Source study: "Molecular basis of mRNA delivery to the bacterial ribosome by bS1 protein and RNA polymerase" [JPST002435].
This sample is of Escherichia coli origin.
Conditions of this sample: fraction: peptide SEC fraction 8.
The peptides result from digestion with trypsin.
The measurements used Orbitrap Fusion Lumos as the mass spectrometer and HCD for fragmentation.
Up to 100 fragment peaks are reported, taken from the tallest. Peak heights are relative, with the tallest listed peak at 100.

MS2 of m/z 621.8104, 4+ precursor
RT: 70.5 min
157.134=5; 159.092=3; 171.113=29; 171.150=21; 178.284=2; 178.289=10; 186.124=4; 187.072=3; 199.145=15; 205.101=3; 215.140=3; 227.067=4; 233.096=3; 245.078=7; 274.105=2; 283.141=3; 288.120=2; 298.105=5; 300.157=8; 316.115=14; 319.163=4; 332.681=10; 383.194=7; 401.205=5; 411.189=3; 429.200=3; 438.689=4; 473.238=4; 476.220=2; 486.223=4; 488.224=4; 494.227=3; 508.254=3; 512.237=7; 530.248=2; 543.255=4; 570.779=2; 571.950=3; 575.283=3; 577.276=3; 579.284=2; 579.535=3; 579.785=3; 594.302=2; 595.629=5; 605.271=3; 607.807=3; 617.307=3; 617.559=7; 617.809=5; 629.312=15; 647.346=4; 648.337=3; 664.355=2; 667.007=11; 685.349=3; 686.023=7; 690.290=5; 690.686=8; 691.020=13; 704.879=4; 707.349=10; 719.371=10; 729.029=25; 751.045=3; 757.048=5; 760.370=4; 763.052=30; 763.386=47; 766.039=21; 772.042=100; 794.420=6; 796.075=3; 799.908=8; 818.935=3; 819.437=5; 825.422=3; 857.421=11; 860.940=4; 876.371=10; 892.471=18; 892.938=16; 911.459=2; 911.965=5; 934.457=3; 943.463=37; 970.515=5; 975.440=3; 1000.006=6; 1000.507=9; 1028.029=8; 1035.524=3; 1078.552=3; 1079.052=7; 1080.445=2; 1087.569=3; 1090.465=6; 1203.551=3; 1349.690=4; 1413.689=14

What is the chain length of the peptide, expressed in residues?
23 residues.

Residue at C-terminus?
It is lysine (K).

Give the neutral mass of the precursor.
That works out to 2483.212 Da: (m/z − 1.00728) × 4.

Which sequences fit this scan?
GIEDALTADGKPLLDVWM[Oxidation]SHGDK, high, 99%

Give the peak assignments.
319.163 [y3]; 543.255 [y5]; 690.290 [y6]; 876.371 [y7]; 438.689 [y7^2]; 975.440 [y8]; 488.224 [y8^2]; 1090.465 [y9]; 1203.551 [y10]; 1413.689 [y12]; 707.349 [y12^2]; 799.908 [y14^2]; 857.421 [y15^2]; 571.950 [y15^3]; 892.938 [y16^2]; 595.629 [y16^3]; 943.463 [y17^2]; 629.312 [y17^3]; 1000.006 [y18^2]; 667.007 [y18^3]; 1035.524 [y19^2]; 690.686 [y19^3]; 729.029 [y20^3]; 772.042 [y21^3]; 579.284 [y21^4]; 171.113 [b2]; 300.157 [b3]; 486.223 [b5]; 1349.690 [y12-CH4SO]; 825.422 [y15-CH4SO^2]; 860.940 [y16-CH4SO^2]; 911.459 [y17-CH4SO^2]; 934.457 [y17-H2O^2]; 617.307 [prec-H2O^4]; 617.559 [prec-NH3^4]; 186.124 [int. GK]; 187.072 [int. DA]; 215.140 [int. LT]; 227.067 [int. ED-H2O]; 245.078 [int. ED]; 288.120 [int. TAD]; 298.105 [int. EDA-H2O]; 316.115 [int. EDA]; 401.205 [int. DALT]; 429.200 [int. IEDA]; 159.092 [imm. W]; 579.535 [y21^4 isotope]; 579.785 [y21^4 2nd isotope]; 617.809 [prec-NH3^4 isotope]; 691.020 [y19^3 isotope]; 911.965 [y17-CH4SO^2 isotope]; 1000.507 [y18^2 isotope]